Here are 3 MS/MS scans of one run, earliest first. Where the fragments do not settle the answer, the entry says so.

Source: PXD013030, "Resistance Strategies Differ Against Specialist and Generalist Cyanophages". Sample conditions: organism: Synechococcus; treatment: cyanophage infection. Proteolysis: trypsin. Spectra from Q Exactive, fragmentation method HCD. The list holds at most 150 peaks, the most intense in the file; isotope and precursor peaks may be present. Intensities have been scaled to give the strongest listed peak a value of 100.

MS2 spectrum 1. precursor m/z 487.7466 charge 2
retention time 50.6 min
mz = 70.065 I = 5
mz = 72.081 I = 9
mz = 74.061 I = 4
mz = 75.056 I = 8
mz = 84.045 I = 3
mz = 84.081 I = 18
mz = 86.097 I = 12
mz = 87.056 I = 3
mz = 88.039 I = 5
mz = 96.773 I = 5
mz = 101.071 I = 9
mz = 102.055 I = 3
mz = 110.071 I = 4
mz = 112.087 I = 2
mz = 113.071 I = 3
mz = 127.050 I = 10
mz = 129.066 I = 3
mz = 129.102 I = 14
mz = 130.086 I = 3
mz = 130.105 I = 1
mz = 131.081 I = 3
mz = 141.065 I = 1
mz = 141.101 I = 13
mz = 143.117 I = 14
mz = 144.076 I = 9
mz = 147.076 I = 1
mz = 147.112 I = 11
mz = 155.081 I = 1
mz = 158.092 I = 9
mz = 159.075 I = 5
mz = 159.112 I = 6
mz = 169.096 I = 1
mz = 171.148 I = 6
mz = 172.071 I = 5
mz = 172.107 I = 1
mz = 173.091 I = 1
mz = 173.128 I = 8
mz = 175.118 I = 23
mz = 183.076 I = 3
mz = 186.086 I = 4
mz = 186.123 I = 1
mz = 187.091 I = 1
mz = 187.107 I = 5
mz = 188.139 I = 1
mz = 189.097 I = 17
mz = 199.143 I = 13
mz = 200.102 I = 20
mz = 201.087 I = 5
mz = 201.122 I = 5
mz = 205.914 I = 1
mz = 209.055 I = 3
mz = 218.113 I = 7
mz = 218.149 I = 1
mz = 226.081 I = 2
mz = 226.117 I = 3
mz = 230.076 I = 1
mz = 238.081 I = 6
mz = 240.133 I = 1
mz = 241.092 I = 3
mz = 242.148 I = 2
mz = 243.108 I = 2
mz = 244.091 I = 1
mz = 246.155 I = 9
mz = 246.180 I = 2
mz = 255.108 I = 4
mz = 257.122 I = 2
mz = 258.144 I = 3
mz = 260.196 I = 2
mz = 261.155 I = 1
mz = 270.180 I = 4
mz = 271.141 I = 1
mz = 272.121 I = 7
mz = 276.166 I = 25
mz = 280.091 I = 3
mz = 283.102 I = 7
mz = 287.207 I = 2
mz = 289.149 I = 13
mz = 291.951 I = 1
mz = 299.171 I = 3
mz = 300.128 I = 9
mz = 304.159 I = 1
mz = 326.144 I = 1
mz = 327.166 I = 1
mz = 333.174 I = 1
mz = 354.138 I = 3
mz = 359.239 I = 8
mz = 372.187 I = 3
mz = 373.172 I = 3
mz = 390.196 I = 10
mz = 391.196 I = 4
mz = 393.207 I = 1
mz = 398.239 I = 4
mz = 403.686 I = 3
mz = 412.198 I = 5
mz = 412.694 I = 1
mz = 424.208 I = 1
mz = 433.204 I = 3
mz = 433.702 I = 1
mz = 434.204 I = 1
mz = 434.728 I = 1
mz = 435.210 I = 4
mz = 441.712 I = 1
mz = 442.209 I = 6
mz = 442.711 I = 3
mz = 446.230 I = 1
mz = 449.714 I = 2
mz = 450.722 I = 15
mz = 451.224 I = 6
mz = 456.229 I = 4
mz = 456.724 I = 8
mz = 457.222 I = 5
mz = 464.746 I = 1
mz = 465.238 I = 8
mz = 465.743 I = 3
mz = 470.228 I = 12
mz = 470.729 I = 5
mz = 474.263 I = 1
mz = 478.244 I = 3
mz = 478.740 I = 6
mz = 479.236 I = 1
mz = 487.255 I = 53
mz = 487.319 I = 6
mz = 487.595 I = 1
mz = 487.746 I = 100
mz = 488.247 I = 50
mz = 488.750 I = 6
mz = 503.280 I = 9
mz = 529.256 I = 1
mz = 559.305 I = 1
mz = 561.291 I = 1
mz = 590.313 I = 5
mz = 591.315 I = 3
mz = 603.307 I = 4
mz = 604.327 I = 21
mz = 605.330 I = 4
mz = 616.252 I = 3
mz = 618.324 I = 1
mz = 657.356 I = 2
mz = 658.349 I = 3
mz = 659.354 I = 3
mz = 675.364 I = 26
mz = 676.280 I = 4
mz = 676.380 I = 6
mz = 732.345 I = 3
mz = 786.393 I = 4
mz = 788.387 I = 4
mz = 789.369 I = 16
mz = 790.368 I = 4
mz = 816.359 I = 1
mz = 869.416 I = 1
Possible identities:
1) K(cam)GEEDLAR (long shot)
2) (cam)-KGEEDLAR (long shot)
The site of the modification is ambiguous.
Fragment matches (best match): 84.045 -> E-H2O immonium, 86.097 -> L/I immonium, 88.039 -> D immonium, 102.055 -> E immonium, 112.087 -> R-NH3 immonium, 158.092 -> y1-NH3, 175.118 -> y1, 226.117 -> b2-NH3, 246.155 -> y2, 359.239 -> y3, 372.187 -> b3, 474.263 -> y4, 478.740 -> precursor-H2O^2+, 479.236 -> precursor-NH3^2+, 487.746 -> precursor^2+, 488.247 -> precursor^2+ isotope, 488.750 -> precursor^2+ 2nd isotope, 603.307 -> y5, 616.252 -> b5, 732.345 -> y6, 789.369 -> y7, 790.368 -> y7 isotope

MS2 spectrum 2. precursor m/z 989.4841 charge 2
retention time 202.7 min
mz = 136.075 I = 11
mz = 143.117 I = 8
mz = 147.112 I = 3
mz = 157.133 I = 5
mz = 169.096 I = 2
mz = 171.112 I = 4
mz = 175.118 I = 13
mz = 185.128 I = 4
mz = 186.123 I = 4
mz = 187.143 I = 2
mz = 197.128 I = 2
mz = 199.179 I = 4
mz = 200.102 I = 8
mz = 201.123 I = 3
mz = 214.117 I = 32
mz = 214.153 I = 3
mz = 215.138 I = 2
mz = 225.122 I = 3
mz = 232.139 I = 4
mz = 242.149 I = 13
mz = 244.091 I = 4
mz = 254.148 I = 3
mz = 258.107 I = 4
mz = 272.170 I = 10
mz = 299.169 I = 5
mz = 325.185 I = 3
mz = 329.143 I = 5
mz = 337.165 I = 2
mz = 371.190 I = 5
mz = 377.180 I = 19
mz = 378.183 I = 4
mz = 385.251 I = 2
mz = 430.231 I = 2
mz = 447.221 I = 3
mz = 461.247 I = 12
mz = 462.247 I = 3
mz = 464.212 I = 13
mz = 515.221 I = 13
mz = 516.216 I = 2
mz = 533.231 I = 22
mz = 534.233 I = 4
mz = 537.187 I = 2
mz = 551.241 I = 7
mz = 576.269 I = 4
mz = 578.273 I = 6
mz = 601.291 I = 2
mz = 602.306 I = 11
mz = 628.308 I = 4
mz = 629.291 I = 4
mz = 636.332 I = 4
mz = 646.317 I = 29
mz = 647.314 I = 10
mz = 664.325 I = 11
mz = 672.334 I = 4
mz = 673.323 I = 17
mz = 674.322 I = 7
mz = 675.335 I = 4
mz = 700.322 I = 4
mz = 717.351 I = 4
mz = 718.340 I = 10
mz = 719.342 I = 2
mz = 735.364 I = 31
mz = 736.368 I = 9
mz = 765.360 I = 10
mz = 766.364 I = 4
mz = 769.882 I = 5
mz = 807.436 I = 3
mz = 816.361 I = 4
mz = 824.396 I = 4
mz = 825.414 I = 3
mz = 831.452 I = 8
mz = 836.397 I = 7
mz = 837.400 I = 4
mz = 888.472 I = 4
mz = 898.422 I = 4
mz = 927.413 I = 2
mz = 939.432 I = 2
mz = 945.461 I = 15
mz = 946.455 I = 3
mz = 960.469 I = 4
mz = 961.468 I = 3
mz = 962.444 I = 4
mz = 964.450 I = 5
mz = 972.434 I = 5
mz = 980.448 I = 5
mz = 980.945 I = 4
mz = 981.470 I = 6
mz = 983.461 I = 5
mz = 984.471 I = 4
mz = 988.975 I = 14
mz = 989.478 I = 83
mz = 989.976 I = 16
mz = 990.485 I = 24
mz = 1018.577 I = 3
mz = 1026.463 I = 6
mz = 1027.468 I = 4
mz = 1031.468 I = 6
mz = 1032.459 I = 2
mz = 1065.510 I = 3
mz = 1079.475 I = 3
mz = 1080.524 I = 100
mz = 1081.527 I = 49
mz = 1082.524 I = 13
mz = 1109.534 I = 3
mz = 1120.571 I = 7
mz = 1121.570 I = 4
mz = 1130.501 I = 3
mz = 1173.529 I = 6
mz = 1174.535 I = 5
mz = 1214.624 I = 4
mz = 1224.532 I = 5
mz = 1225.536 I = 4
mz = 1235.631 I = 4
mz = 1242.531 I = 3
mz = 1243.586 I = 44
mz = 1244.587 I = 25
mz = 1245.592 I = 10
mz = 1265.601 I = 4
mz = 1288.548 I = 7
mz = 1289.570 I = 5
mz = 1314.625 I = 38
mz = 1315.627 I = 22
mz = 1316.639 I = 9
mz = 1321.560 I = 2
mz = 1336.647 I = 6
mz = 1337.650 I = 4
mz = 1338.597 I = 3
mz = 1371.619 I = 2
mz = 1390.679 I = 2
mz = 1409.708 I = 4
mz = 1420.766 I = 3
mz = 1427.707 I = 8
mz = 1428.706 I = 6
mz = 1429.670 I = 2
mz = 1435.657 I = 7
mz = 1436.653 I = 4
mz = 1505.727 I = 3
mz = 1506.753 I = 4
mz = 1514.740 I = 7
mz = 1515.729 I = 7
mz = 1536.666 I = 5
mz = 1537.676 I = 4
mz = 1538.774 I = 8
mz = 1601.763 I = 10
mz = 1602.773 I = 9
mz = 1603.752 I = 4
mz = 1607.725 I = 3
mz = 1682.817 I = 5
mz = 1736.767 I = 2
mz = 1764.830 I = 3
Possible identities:
1) (cam)-VGYSSLAYPFAYGC(cam)IPR (likely)
Fragment matches: 136.075 -> Y immonium, 157.133 -> internal LA-CO, 175.118 -> y1, 185.128 -> internal LA, 186.123 -> a2, 201.123 -> internal SL, 214.117 -> b2, 272.170 -> y2, 377.180 -> b3, 378.183 -> b3 isotope, 385.251 -> y3, 464.212 -> b4, 533.231 -> b5-H2O, 534.233 -> b5-H2O isotope, 551.241 -> b5, 602.306 -> y5, 636.332 -> a6, 646.317 -> b6-H2O, 664.325 -> b6, 717.351 -> b7-H2O, 735.364 -> b7, 736.368 -> b7 isotope, 765.360 -> y6, 766.364 -> y6 isotope, 836.397 -> y7, 837.400 -> y7 isotope, 898.422 -> b8, 989.478 -> precursor^2+, 989.976 -> precursor^2+ isotope, 990.485 -> precursor^2+ 2nd isotope, 1080.524 -> y9, 1081.527 -> y9 isotope, 1082.524 -> y9 2nd isotope, 1243.586 -> y10, 1244.587 -> y10 isotope, 1245.592 -> y10 2nd isotope, 1314.625 -> y11, 1315.627 -> y11 isotope, 1316.639 -> y11 2nd isotope, 1427.707 -> y12, 1428.706 -> y12 isotope, 1514.740 -> y13, 1601.763 -> y14, 1602.773 -> y14 isotope, 1764.830 -> y15

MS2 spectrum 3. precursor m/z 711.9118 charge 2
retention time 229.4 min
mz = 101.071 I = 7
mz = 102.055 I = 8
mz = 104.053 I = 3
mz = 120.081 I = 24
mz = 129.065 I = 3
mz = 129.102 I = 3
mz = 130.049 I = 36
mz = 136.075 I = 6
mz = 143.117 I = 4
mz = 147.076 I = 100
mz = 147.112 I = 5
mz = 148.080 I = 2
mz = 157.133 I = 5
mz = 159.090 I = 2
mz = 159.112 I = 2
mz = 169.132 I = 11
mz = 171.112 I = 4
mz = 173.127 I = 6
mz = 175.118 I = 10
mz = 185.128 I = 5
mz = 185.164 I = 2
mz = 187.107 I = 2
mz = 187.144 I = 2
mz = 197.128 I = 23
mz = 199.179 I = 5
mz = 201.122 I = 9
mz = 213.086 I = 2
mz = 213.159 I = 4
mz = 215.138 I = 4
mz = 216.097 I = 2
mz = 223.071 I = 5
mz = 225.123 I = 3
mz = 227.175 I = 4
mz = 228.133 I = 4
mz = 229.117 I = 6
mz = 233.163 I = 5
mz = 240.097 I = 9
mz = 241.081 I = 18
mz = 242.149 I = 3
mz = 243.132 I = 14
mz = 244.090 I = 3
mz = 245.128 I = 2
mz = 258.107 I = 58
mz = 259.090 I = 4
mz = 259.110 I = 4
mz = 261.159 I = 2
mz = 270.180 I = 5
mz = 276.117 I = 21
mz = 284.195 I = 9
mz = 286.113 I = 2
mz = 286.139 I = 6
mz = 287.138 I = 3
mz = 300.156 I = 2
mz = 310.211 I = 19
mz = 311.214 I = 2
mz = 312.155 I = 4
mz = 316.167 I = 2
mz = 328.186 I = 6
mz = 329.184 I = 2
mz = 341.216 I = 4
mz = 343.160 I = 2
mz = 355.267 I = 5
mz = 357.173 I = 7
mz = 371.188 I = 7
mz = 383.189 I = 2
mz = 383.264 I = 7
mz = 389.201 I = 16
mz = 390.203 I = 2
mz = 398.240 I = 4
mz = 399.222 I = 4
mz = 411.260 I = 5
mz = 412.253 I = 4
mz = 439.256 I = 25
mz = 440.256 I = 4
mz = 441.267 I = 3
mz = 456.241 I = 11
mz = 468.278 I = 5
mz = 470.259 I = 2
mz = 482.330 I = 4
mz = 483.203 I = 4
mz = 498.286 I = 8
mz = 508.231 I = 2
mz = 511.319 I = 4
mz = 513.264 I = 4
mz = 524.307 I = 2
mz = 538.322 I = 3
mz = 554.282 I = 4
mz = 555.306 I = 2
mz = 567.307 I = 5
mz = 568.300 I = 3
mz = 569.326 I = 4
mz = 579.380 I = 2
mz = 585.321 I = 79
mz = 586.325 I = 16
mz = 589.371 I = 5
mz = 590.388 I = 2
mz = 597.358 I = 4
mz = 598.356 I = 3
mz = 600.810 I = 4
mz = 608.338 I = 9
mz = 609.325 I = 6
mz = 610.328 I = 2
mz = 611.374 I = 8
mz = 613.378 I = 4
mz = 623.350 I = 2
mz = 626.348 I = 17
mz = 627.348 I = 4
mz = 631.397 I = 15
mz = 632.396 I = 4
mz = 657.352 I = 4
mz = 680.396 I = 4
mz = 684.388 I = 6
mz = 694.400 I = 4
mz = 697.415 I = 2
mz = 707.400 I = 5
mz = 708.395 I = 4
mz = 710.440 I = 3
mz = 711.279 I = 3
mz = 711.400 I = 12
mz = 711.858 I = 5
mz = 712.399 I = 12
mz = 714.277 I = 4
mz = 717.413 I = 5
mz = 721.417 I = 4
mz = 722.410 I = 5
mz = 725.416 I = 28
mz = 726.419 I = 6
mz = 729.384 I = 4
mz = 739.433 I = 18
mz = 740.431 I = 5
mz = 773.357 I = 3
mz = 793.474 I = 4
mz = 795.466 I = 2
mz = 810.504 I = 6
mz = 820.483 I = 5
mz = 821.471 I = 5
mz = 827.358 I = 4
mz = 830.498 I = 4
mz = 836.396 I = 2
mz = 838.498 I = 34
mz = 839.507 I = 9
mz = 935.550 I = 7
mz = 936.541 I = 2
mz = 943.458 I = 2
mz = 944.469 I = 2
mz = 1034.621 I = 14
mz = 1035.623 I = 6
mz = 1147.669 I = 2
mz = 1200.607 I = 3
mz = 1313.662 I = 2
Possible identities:
1) IGLVQDLVPVLEQ (near certain)
PTMs: none | Chemical formula: C65H111N15O20 | Precursor error: -2.8 ppm | Share of listed intensity explained: 66% | Backbone bonds with an ion: 11 of 12
Fragment matches: 101.071 -> Q immonium, 102.055 -> E immonium, 129.065 -> y1-H2O, 130.049 -> y1-NH3, 143.117 -> a2, 147.076 -> y1, 148.080 -> y1 isotope, 169.132 -> internal VP-CO, 171.112 -> b2, 185.164 -> internal LV-CO, 197.128 -> internal VP, 201.122 -> internal DL-CO, 213.159 -> internal LV, 215.138 -> internal LE-CO, 216.097 -> internal QD-CO, 225.123 -> internal LE-H2O, 228.133 -> internal VQ, 229.117 -> internal DL, 243.132 -> internal LE, 244.090 -> internal QD, 258.107 -> y2-H2O, 259.090 -> y2-NH3, 259.110 -> y2-H2O isotope, 270.180 -> internal GLV, 276.117 -> y2, 284.195 -> b3, 310.211 -> internal LVP, 311.214 -> internal LVP isotope, 328.186 -> internal DLV, 341.216 -> internal LVQ, 343.160 -> internal VQD, 355.267 -> a4, 357.173 -> internal QDL, 371.188 -> y3-H2O, 383.264 -> b4, 389.201 -> y3, 390.203 -> y3 isotope, 398.240 -> internal GLVQ, 439.256 -> internal PVLE, 440.256 -> internal PVLE isotope, 456.241 -> internal LVQD, 470.259 -> y4-H2O, 511.319 -> b5, 567.307 -> y5-H2O, 568.300 -> y5-NH3, 585.321 -> y5, 586.325 -> y5 isotope, 598.356 -> a6, 608.338 -> b6-H2O, 609.325 -> b6-NH3, 610.328 -> b6-NH3 isotope, 626.348 -> b6, 627.348 -> b6 isotope, 684.388 -> y6, 721.417 -> b7-H2O, 722.410 -> b7-NH3, 739.433 -> b7, 740.431 -> b7 isotope, 810.504 -> a8, 820.483 -> b8-H2O, 821.471 -> b8-NH3, 838.498 -> b8, 839.507 -> b8 isotope, 935.550 -> b9, 1034.621 -> b10, 1035.623 -> b10 isotope